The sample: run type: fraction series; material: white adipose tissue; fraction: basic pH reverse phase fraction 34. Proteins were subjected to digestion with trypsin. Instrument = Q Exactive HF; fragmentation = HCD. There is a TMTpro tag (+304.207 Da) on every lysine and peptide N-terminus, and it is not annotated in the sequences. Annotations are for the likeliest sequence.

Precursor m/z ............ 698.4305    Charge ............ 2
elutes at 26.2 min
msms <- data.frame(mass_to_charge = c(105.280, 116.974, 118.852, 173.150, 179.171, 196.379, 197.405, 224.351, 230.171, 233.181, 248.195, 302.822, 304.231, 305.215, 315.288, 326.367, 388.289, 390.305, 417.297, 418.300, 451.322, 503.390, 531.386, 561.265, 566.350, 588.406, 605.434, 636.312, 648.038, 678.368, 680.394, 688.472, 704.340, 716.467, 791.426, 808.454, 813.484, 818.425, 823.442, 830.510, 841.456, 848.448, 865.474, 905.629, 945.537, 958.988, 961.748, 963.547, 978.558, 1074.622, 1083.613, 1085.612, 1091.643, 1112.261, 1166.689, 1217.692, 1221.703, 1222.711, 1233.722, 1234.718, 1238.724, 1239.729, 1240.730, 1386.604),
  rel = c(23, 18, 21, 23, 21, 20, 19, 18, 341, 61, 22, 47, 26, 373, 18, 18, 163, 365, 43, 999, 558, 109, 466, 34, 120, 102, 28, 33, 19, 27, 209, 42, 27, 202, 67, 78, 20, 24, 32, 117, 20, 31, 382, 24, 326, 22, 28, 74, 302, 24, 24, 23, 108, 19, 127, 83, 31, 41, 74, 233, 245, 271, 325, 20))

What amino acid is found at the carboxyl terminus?
Lysine, written K.

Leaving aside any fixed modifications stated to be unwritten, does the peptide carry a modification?
No modification to report.

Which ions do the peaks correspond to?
{"b(1)": 418.300, "y(1)": 451.322, "b(2)": 531.386, "y(5)": 865.474, "cleaved tag": 305.215, "a(1)": 390.305, "b(6)": 945.537, "y(6)": 978.558, "y(3)": 680.394, "b(4)": 716.467, "y(2)": 566.350, "b(5)": 830.510, "a(2)": 503.390, "b(3)": 588.406, "y(4)": 808.454, "y(4)-NH3": 791.426, "a(4)": 688.472, "y(5)-NH3": 848.448, "b(5)-NH3": 813.484}

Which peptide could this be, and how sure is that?
LIGQNDK
Reliability: secure